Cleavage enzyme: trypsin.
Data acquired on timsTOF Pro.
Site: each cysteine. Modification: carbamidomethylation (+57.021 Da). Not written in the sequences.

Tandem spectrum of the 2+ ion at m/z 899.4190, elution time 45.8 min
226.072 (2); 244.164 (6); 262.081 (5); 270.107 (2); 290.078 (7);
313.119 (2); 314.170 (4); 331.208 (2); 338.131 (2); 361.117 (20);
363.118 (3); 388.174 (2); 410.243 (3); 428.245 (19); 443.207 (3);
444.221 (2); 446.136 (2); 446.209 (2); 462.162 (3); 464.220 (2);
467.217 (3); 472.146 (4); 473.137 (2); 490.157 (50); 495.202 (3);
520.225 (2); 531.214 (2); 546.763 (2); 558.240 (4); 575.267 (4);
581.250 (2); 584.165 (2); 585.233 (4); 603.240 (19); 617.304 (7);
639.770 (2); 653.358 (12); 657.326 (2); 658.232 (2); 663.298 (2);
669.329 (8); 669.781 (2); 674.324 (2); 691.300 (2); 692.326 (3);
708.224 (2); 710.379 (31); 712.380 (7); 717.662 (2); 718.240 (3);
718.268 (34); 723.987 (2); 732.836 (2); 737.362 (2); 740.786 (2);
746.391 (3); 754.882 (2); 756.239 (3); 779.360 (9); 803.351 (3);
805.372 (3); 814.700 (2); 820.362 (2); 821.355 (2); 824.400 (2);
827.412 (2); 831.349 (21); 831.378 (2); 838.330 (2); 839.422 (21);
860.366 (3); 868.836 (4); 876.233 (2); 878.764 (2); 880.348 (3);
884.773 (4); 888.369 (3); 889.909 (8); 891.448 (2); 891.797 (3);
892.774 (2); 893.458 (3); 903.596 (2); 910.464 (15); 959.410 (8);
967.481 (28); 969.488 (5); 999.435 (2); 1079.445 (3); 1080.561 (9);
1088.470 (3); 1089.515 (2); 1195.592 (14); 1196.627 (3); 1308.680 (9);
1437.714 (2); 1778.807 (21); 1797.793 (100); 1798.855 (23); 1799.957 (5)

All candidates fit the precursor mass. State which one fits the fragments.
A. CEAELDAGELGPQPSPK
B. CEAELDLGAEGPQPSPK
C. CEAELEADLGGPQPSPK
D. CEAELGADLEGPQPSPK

Candidate B, CEAELDLGAEGPQPSPK. The counts of b and y ions that match are 15 for A, 20 for B, 13 for C and 15 for D.

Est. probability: 99%
Annotation:
244.164 y2
262.081 a2
290.078 b2
314.170 y3-NH3
361.117 b3
410.243 y4-H2O
428.245 y4
462.162 a4
472.146 b4-H2O
490.157 b4
585.233 b5-H2O
603.240 b5
653.358 y6
710.379 y7
718.268 b6
754.882 y15²⁺
803.351 a7
831.349 b7
839.422 y8
888.369 b8
910.464 y9
959.410 b9
967.481 y10
1080.561 y11
1195.592 y12
1308.680 y13
1437.714 y14